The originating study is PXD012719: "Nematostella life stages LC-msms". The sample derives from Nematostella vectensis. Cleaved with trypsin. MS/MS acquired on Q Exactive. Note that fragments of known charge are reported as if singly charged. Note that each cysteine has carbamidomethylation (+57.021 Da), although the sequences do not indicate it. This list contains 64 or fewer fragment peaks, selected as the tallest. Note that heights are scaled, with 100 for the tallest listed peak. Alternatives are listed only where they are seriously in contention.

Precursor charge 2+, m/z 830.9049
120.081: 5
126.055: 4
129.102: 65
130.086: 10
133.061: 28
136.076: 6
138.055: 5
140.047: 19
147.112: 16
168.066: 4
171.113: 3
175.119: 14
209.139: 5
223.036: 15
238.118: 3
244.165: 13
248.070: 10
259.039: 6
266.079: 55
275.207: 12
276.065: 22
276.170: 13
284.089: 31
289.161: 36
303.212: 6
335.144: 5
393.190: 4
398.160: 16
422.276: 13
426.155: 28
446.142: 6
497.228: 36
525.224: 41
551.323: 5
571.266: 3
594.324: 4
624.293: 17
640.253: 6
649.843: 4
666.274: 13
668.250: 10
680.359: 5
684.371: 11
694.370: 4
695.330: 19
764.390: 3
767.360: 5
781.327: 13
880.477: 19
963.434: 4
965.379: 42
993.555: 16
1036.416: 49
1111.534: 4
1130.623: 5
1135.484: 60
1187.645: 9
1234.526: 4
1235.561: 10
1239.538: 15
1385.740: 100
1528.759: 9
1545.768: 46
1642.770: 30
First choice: DCPTGHLTVEEFKK - 0.99
PTMs: only the fixed ones
Precursor mass error: +1.6 ppm
Share of listed intensity explained: 40%
Precursor neutral mass: 1659.795 Da
Fragment matches: {"147.11": "y1", "275.21": "y2", "422.28": "y3", "551.32": "y4", "680.36": "y5", "880.48": "y7", "993.56": "y8", "1130.62": "y9", "1187.65": "y10", "594.32": "y10++", "1385.74": "y12", "1545.77": "y13", "276.07": "b2", "668.25": "b6", "781.33": "b7", "1239.54": "b11", "129.10": "y1-H2O", "130.09": "y1-NH3", "684.37": "y12-H2O++", "1528.76": "y13-NH3", "764.39": "y13-H2O++", "963.43": "b9-H2O", "248.07": "a2", "640.25": "a6", "393.19": "int(PTGH)", "120.08": "imm. F"}